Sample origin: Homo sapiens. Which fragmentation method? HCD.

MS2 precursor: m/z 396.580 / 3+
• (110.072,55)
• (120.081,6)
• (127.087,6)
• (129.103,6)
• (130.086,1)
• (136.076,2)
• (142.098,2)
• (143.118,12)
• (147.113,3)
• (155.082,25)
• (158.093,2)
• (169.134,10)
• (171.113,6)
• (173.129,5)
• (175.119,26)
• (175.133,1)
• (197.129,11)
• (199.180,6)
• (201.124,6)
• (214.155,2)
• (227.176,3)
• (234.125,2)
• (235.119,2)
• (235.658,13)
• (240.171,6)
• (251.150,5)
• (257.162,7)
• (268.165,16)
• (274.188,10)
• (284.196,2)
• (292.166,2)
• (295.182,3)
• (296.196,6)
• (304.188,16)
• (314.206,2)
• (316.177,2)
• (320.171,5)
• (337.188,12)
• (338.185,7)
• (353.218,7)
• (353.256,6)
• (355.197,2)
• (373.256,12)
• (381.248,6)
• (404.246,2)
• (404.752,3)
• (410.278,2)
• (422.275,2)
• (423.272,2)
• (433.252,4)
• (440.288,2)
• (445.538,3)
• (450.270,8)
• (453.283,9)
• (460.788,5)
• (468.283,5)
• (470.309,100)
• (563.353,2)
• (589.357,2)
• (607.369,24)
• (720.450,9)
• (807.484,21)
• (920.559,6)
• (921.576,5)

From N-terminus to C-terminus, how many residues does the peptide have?
Residues: 11.

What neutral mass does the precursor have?
1186.718 Da, which is the difference m/z − 1.00728 multiplied by 3.

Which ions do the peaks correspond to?
175.119 → y1
274.188 → y2
373.256 → y3
470.309 → y4
235.658 → y4^2
607.369 → y5
304.188 → y5^2
720.450 → y6
807.484 → y7
404.246 → y7^2
460.788 → y8^2
155.082 → b2
268.165 → b3
381.248 → b4
468.283 → b5
158.093 → y1-NH3
257.162 → y2-NH3
453.283 → y4-NH3
450.270 → b5-H2O
563.353 → b6-H2O
127.087 → a2
240.171 → a3
353.256 → a4
440.288 → a5
143.118 → internal-GI-CO
169.134 → internal-PV-CO
171.113 → internal-GI
173.129 → internal-IS-CO
197.129 → internal-PV
199.180 → internal-II-CO
201.124 → internal-IS
227.176 → internal-II
235.119 → internal-HP
251.150 → internal-IH
284.196 → internal-GII
296.196 → internal-PVV
314.206 → internal-IIS
320.171 → internal-SIH-H2O
338.185 → internal-SIH
110.072 → imm(H)

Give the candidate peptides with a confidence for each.
#1 PGIISIHPVVR, very strong, 99%

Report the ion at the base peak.
m/z 470.309 corresponds to y4, i.e. the last 4 residues (PVVR), charge 1+.

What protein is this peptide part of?
Condensin complex subunit 3 (NCAPG, Q9BPX3), residues 591 to 601.

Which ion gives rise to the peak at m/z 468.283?
m/z: 468.283 | Ion: b5 | Description: the first 5 residues (PGIIS), charge 1+

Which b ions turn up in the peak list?
b2, b3, b4 and b5.